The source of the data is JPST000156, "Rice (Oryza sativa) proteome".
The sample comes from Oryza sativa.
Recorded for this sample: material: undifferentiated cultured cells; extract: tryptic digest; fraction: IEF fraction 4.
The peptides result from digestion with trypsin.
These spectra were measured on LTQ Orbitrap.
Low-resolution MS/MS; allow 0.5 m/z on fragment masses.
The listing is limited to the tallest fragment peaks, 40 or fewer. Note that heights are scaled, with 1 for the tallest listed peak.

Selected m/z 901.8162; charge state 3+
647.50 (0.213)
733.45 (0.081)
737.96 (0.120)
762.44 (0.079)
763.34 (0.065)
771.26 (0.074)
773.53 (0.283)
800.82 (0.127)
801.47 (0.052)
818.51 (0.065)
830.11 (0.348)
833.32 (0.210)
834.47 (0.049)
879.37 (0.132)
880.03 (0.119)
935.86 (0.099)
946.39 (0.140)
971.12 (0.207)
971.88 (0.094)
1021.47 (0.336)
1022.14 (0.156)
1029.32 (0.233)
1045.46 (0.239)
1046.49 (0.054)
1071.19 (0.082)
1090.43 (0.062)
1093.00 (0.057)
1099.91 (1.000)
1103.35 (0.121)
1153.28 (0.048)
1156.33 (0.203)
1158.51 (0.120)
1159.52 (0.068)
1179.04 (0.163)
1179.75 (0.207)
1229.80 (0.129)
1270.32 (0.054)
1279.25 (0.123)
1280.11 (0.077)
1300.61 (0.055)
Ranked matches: {"YSAAIGVTKPDYHAAIVLADKGDTVK": "secure, 99%"}
Elemental formula: C122H195N31O38 | Calculated mass: 2702.4279 Da | Intensity explained: 81% | Backbone bonds with an ion: 19 of 25 | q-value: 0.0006 | Protein's organism: Oryza sativa | Order taken from the database: Y1-S2, K9-D11, Y12-H13, G22-D23
Matched peaks:
y7	762.44
y8	833.32
y9	946.39
y10	1045.46
y11	1158.51
y13	1300.61
y15++	800.82
y18++	971.12
y19++	1021.47
y20++	1071.19
y21++	1099.91
y21+++	733.45
y22++	1156.33
y24+++	818.51
b11	1103.35
b14++	737.96
b15++	773.53
b16++	830.11
b17++	879.37
b18++	935.86
b20++	1029.32
b21++	1093.00
b23++	1179.04
b24++	1229.80
b25++	1279.25
y21-H2O++	1090.43
y8 isotope	834.47
y10 isotope	1046.49
y11 isotope	1159.52